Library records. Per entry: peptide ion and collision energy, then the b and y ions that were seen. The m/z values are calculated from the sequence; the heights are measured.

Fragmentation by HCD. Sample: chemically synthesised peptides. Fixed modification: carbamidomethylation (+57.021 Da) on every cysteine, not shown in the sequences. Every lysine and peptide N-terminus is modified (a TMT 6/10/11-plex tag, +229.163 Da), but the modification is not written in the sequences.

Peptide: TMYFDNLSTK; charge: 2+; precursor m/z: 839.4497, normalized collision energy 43
331.218 100 b1
376.276 46 y1
462.258 79 b2
477.323 27 y2
564.355 32 y3
625.322 39 b3
677.440 10 y4
772.390 10 b4
791.482 13 y5
887.417 42 b5
906.509 7 y6
1001.460 20 b6
1053.578 4 y7
1114.544 4 b7
1201.576 3 b8

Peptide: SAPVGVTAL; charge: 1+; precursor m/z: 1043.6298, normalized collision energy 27
317.202 15 b1
388.239 89 b2
460.277 1 y5
485.292 7 b3
584.361 55 b4
641.382 37 b5
656.398 56 y7
727.435 20 y8
740.450 100 b6
841.498 59 b7
912.535 63 b8

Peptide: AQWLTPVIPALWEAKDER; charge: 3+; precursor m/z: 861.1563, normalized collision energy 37
175.119 22 y1
301.207 29 b1
304.162 100 y2
419.188 5 y3
424.245 10 y5^2
429.266 52 b2
488.767 2 y6^2
581.806 6 y7^2
615.345 54 b3
638.348 5 y8^2
673.867 2 y9^2
722.393 56 y10^2
728.429 52 b4
776.446 3 y4
778.935 10 y11^2
828.470 4 y12^2
829.477 81 b5
847.484 12 y5
876.996 12 y13^2
926.530 2 b6
927.520 6 y14^2
976.526 8 y6
984.062 2 y15^2
1025.598 33 b7
1138.682 12 b8
1141.131 2 y17^2
1162.605 12 y7
1204.175 2 b17^2
1275.689 5 y8
1306.772 1 b10
1346.727 4 y9
1443.779 34 y10
1556.863 3 y11
1752.985 2 y13

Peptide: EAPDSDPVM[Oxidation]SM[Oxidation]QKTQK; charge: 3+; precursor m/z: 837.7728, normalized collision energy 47
359.213 100 b1
376.276 21 y1
430.250 61 b2
481.824 2 y4^2
504.334 20 y2
527.303 3 b3
545.853 4 y5^2
605.382 15 y3
642.330 28 b4
729.362 6 b5
844.389 46 b6
941.441 1 b7
962.640 2 y4
1040.510 2 b8
1090.698 1 y5

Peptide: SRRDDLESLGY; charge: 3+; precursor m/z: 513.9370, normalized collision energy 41
182.081 100 y1
239.103 37 y2
315.206 21 b3^2
372.719 13 b4^2
430.233 77 b5^2
473.303 6 b2
486.775 11 b6^2
551.296 60 b7^2
594.812 29 b8^2
651.354 6 b9^2
679.865 6 b10^2
859.458 2 b5

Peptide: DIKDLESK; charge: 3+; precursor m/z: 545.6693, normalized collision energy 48
345.197 100 b1
376.276 22 y1
408.273 6 b3^2
458.281 20 b2
463.308 38 y2
465.787 49 b4^2
522.329 5 b5^2
586.850 5 b6^2
589.363 3 y6^2
592.350 14 y3
645.905 6 y7^2
705.434 22 y4
820.461 9 y5
930.566 4 b4

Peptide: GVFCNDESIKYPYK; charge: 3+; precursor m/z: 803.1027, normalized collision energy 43
287.192 100 b1
318.700 1 y3^2
376.276 88 y1
386.260 96 b2
533.328 37 b3
539.339 24 y2
578.860 4 y5^2
635.402 6 y6^2
636.392 90 y3
678.918 2 y7^2
693.359 13 b4
743.440 4 y8^2
799.455 25 y4
804.926 11 b10^2
807.402 9 b5
886.458 2 b11^2
922.429 34 b6
1051.472 15 b7
1138.504 17 b8
1156.713 2 y5
1251.588 5 b9

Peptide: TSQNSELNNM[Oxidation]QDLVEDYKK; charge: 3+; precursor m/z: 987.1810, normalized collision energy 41
331.218 29 b1
367.270 3 y2^2
376.276 51 y1
418.250 26 b2
448.802 42 y3^2
506.316 11 y4^2
546.308 37 b3
570.837 8 y5^2
620.371 9 y6^2
660.351 49 b4
676.913 14 y7^2
733.534 17 y2
734.427 4 y8^2
747.383 39 b5
798.456 3 y9^2
876.426 100 b6
896.597 38 y3
989.510 31 b7
1011.624 18 y4
1103.553 28 b8
1140.667 24 y5
1217.596 13 b9
1239.735 15 y6
1352.819 7 y7
1467.846 5 y8

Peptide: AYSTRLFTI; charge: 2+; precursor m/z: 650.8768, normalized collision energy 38
132.102 14 y1
233.150 59 y2
301.207 70 b1
380.218 4 y3
404.729 100 b5^2
461.271 17 b6^2
464.271 36 b2
534.806 33 b7^2
551.303 42 b3
585.329 42 b8^2
649.403 8 y5
652.350 24 b4
750.451 7 y6
808.451 2 b5
837.483 16 y7
1000.546 36 y8

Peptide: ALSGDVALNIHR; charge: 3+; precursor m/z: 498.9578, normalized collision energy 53
156.593 2 y2^2
175.119 77 y1
270.156 1 y4^2
301.207 100 b1
312.178 20 y2
414.291 39 b2
425.262 9 y3
501.323 20 b3
539.305 13 y4
558.345 16 b4
652.389 6 y5
673.372 86 b5
723.426 4 y6
772.440 4 b6
843.477 1 b7

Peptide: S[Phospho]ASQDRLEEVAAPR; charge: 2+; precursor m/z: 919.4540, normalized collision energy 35
175.119 54 y1
272.172 76 y2
343.209 31 y3
397.169 9 b1
414.246 29 y4
513.314 100 y5
520.796 76 y9^2
578.309 5 y10^2
642.357 56 y6
685.855 13 y12^2
721.373 31 y13^2
771.400 19 y7
884.484 44 y8
1040.585 35 y9